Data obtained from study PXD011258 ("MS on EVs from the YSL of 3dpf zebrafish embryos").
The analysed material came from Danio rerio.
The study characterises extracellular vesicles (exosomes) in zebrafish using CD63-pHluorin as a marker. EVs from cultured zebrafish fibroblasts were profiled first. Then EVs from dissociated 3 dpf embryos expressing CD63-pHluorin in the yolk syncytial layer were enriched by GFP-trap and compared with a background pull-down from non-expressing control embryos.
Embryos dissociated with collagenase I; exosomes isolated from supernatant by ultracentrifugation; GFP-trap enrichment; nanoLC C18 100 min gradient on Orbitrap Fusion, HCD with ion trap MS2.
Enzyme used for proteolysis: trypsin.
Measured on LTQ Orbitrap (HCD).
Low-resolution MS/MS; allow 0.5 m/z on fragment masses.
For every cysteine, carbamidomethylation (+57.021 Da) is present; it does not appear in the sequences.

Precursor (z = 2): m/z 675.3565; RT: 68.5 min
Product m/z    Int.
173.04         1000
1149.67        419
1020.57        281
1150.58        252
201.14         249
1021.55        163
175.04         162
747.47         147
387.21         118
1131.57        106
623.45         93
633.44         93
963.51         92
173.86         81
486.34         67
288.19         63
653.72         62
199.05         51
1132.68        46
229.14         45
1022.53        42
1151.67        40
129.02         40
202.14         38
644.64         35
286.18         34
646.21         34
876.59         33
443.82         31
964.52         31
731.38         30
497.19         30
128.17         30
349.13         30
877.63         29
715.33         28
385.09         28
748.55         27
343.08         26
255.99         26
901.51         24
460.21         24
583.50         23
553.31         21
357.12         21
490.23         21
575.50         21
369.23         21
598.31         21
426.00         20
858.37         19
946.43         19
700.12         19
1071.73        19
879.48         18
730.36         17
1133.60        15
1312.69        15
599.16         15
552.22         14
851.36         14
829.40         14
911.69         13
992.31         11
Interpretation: TVEGSENFVVLR, probability 99%
Modified residues: none | Elemental formula: C59H96N16O20 | Precursor error: -0.2 ppm | Explained intensity: 72% | Backbone bonds with an ion: 9 of 11 | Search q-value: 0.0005 | Neutral mass: 1348.698 Da
Peak annotations:
| m/z | ion |
|---|---|
| 175.04 | y1 |
| 288.19 | y2 |
| 486.34 | y4 |
| 633.44 | y5 |
| 747.47 | y6 |
| 876.59 | y7 |
| 963.51 | y8 |
| 1020.57 | y9 |
| 1149.67 | y10 |
| 575.50 | y10^2+ |
| 201.14 | b2 |
| 1131.57 | y10-H2O |
| 173.04 | a2 |
| 387.21 | b4 or y3 |
| 748.55 | y6 isotope |
| 964.52 | y8 isotope |
| 1021.55 | y9 isotope |
| 1132.68 | y10-H2O isotope |
| 1150.58 | y10 isotope |